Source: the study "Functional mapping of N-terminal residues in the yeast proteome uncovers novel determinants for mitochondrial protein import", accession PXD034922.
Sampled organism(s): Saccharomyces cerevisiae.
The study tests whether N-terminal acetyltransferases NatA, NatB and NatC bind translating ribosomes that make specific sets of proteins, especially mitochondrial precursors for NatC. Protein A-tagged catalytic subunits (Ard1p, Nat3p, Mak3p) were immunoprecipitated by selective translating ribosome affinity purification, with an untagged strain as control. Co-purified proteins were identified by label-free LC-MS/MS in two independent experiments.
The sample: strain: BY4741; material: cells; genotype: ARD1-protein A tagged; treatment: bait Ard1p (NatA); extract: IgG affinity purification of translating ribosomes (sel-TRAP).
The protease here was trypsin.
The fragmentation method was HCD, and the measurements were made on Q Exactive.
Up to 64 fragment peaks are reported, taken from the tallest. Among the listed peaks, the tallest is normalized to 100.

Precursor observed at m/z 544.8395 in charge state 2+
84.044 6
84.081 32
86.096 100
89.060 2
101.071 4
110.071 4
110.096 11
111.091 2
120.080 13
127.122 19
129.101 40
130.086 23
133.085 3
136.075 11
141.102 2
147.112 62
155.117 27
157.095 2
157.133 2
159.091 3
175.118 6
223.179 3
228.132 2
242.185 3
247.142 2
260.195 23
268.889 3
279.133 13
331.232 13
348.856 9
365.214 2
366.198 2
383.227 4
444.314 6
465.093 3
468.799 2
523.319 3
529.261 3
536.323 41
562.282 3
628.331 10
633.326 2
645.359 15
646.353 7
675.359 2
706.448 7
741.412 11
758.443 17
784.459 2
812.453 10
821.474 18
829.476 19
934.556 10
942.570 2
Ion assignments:
147.112	y1
260.195	y2
331.232	y3
444.314	y4
706.448	y6
821.474	y7
934.556	y8
155.117	b1
383.227	b3
645.359	b5
758.443	b6
829.476	b7
942.570	b8
129.101	y1-H2O
130.086	y1-NH3
242.185	y2-H2O
365.214	b3-H2O
366.198	b3-NH3
529.261	b4-NH3
628.331	b5-NH3
741.412	b6-NH3
812.453	b7-NH3
127.122	a1
536.323	parent-NH3(2+)
84.081	imm. K-NH3
86.096	imm. L/I
136.075	imm. Y
Possible peptides:
- [+26.0157]-KLDYVLALK - 0.90
Calculated mass: 1087.6641 Da
Error: +0.3 ppm
Explained intensity: 82%
Residues whose order the peaks leave open: Y4-V5